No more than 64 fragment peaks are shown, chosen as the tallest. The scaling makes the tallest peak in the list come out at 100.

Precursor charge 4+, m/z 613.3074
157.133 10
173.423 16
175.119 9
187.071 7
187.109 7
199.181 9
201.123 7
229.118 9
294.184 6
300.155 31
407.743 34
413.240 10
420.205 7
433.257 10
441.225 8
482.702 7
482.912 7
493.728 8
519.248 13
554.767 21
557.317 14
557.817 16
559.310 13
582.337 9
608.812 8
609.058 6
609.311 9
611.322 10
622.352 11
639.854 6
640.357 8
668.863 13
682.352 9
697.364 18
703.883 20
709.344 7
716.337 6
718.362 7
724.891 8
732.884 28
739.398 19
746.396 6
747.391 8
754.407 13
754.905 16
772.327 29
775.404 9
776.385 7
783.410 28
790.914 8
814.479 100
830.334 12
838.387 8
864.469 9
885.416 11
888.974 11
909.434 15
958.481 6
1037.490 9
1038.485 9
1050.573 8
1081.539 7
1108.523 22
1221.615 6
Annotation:
294.184: y2 +FK
622.352: y5 +AEK
864.469: y7 +EL
1050.573: y8 +K(+58.01)
582.337: y9 2+ +L
639.854: y10 2+ +D
697.364: y11 2+ +D
732.884: y12 2+ +A
783.410: y13 2+ +T
441.225: b4
772.327: b7 +DTD
885.416: b8 +L
493.728: b9 2+ +T
608.812: precursor-H2O 4+
609.058: precursor-NH3 4+
609.311: precursor-NH3 4+ isotope
640.357: y10 2+ isotope
Top candidate: GVHFDTDLTADDLK(+58.01)ELAEKFK
Confidence in the match: fair

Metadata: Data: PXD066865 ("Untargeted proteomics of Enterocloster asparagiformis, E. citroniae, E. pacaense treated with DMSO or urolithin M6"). Anaerobic cultures treated 4 h with 50 µM urolithin M6 or DMSO; cells pelleted, PBS-washed, sonicated in Tris/NaCl lysis buffer with protease inhibitors; soluble proteins analysed by untargeted LC-MS/MS on an Orbitrap Fusion. Experimental condition: material: cell lysate; treatment: vehicle (DMSO); time: 4 h. The peptides come from proteins digested with trypsin. Source instrument: Orbitrap Fusion.